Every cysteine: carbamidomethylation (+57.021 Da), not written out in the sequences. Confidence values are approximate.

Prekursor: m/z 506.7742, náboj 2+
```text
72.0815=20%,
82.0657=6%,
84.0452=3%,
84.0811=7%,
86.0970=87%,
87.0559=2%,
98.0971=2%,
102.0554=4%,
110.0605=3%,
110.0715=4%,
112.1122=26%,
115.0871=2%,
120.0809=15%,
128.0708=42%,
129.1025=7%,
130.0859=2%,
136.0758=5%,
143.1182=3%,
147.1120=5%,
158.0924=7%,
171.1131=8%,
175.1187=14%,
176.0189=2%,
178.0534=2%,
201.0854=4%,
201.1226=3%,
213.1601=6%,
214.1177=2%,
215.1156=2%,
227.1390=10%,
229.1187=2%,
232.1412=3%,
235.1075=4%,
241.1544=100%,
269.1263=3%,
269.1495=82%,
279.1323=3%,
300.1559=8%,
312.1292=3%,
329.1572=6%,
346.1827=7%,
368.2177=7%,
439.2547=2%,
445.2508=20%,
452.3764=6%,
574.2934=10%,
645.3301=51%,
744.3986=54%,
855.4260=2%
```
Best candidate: [Delta:H(2)C(2)]-LEVAEVNGR, very likely
Monoisotopic mass: 1011.5349 Da; Bond coverage: 7 of 8; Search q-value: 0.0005; Organism: Homo sapiens; Observed mass: 1011.534 Da; Order not fixed by the main ion series: L1-E2
Peak identities:
175.1187 y1
232.1412 y2
346.1827 y3
445.2508 y4
574.2934 y5
645.3301 y6
744.3986 y7
269.1495 b2
368.2177 b3
439.2547 b4
158.0924 y1-NH3
215.1156 y2-NH3
329.1572 y3-NH3
855.4260 y8-H2O
112.1122 a1
241.1544 a2
143.1182 int VA-CO
171.1131 int VA
201.0854 int AE
201.1226 int EV-CO
214.1177 int VN
229.1187 int EV
300.1559 int EVA
72.0815 immonium V
84.0452 immonium E-H2O
86.0970 immonium L/I
87.0559 immonium N
102.0554 immonium E

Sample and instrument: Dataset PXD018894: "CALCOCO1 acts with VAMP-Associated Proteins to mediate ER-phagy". Species of origin: Homo sapiens. Sample details: strain: Flp-In T-REx HEK293; material: cell lysate; genotype: stable expression of EGFP-CALCOCO1; treatment: bait: EGFP-CALCOCO1; extract: GFP immunoprecipitate. Digestion enzyme: trypsin. Instrument = Q Exactive; fragmentation = HCD.